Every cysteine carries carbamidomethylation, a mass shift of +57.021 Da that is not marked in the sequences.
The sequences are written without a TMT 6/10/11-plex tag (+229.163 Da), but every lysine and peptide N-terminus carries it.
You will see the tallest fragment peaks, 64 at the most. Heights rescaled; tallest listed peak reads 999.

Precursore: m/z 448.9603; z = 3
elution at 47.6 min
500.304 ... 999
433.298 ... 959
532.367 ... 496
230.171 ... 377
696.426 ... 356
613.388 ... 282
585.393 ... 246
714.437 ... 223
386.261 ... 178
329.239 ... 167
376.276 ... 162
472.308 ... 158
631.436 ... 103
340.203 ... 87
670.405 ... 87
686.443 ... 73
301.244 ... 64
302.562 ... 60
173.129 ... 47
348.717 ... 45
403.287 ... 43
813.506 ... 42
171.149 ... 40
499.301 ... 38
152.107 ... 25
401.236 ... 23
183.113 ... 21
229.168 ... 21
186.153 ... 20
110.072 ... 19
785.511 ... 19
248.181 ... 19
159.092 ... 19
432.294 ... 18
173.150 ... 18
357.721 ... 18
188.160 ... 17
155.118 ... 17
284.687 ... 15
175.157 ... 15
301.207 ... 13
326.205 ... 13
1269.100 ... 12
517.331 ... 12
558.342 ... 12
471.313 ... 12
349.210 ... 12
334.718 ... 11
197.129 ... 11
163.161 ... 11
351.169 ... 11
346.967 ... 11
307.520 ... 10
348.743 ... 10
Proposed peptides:
- VGNLTVVGK, 99%
Chemical formula: C55[13C]8H111N13[15N]2O16
Monoisotopic mass: 1343.8542 Da
Precursor error: +3.6 ppm
Explained intensity: 85%
Backbone bonds with an ion: 8 of 8
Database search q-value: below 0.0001
Order not shown by the fragments: none
Fragment annotation:
- 376.276: y1+
- 433.298: y2+
- 532.367: y3+
- 631.436: y4+
- 329.239: b1+
- 386.261: b2+
- 500.304: b3+
- 613.388: b4+
- 714.437: b5+
- 813.506: b6+
- 696.426: b5-H2O+
- 301.244: a1+
- 472.308: a3+
- 585.393: a4+
- 686.443: a5+
- 785.511: a6+
- 230.171: intact tag

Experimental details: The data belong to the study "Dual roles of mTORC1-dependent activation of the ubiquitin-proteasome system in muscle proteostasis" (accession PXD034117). The biological material was derived from Mus musculus. Recorded for this sample: material: skeletal muscle. Proteins were digested with trypsin. Note that the instrument was Q Exactive HF.